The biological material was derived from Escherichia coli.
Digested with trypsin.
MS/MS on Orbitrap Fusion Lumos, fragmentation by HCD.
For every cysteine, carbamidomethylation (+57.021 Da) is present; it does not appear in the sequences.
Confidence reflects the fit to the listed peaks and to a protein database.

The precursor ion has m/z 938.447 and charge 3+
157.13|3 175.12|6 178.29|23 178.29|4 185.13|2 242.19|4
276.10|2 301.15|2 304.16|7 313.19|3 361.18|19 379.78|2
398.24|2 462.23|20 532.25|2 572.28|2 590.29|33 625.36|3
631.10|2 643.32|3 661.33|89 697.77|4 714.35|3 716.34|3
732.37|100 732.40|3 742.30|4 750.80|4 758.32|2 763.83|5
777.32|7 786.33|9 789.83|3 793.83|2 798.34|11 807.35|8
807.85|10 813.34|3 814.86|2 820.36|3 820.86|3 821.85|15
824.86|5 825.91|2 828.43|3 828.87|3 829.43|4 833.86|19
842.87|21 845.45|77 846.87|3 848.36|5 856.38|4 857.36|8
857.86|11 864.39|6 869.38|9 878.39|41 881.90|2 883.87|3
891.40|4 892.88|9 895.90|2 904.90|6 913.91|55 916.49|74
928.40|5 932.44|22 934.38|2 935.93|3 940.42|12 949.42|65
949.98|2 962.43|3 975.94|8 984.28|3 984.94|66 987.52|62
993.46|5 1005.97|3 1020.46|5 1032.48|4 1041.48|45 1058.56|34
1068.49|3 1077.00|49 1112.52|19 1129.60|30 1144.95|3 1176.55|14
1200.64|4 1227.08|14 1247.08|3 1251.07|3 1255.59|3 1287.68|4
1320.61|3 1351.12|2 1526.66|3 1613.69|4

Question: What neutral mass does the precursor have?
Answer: 2812.319 Da. Working: subtract the proton mass 1.00728 from the m/z, then multiply by 3.

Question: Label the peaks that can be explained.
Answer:
- 175.12: y1 +R
- 304.16: y2 +E
- 361.18: y3 +G
- 462.23: y4 +T
- 590.29: y5 +Q
- 661.33: y6 +A
- 732.37: y7 +A
- 845.45: y8 +L
- 916.49: y9 +A
- 987.52: y10 +A
- 1058.56: y11 +A
- 1129.60: y12 +A
- 1200.64: y13 +A
- 1287.68: y14 +S
- 1251.07: y24(2+)
- 185.13: b2 +LA
- 313.19: b3 +Q
- 716.34: b6 +M[+15.9949]QQ
- 829.43: b7 +L
- 1526.66: b13
- 763.83: b13(2+)
- 1613.69: b14 +S
- 807.35: b14(2+)
- 842.87: b15(2+) +A
- 878.39: b16(2+) +A
- 913.91: b17(2+) +A
- 949.42: b18(2+) +A
- 984.94: b19(2+) +A
- 1041.48: b20(2+) +L
- 1077.00: b21(2+) +A
- 1112.52: b22(2+) +A
- 1176.55: b23(2+) +Q
- 1227.08: b24(2+) +T
- 1255.59: b25(2+) +G
- 572.28: y5-H2O
- 643.32: y6-H2O
- 714.35: y7-H2O
- 828.43: y8-NH3
- 798.34: b14-H2O(2+)
- 833.86: b15-H2O(2+)
- 869.38: b16-H2O(2+)
- 904.90: b17-H2O(2+)
- 940.42: b18-H2O(2+)
- 975.94: b19-H2O(2+)
- 1032.48: b20-H2O(2+)
- 1068.49: b21-NH3(2+)
- 1247.08: b25-NH3(2+)
- 157.13: a2
- 932.44: precursor-H2O(3+)
- 276.10: internal QM[+15.9949]
- 301.15: internal AQT
- 807.85: b14(2+) 13C

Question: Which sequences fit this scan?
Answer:
  LAQM[+15.9949]QQLSHQDDDSAAAAALAAQTGER [very strong]

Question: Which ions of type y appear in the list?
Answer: y1, y2, y3, y4, y5, y6, y7, y8, y9, y10, y11, y12, y13, y14 and y24.

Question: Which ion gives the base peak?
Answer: m/z 732.37 is labelled y7, which refers to the last 7 residues (AAQTGER), charge 1+.

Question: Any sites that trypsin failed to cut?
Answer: Missed cleavages: none.